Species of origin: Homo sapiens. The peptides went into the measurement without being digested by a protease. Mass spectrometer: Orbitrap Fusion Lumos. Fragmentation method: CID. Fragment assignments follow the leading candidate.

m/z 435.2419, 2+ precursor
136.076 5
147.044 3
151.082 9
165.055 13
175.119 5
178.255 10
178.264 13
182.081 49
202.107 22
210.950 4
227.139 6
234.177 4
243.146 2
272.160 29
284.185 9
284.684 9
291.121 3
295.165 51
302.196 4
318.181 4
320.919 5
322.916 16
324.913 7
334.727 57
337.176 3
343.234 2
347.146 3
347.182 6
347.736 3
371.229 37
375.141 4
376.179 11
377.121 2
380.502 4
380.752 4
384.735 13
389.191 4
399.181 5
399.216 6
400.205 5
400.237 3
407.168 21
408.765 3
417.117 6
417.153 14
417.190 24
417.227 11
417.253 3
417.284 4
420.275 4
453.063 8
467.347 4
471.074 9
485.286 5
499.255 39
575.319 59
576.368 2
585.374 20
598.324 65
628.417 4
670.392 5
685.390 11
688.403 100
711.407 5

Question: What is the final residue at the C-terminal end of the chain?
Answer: Y, tyrosine.

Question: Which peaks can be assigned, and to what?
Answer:
136.076 → Y immonium
182.081 → y1
272.160 → b3
295.165 → y2
318.181 → internal GFI
343.234 → a4
371.229 → b4
499.255 → y4
575.319 → b6
598.324 → y5
670.392 → b7-H2O
688.403 → b7
711.407 → y6

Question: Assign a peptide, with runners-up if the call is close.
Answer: SAIVGFIY
Posterior probability: 99%

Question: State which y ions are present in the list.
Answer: y1, y2, y4, y5 and y6.

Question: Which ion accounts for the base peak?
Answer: mz=688.403; ion=b7; description=the first 7 residues (SAIVGFI), charge 1+

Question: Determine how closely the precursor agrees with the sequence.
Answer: The calculated value is m/z 435.2420, and the resulting error is -0.2 ppm.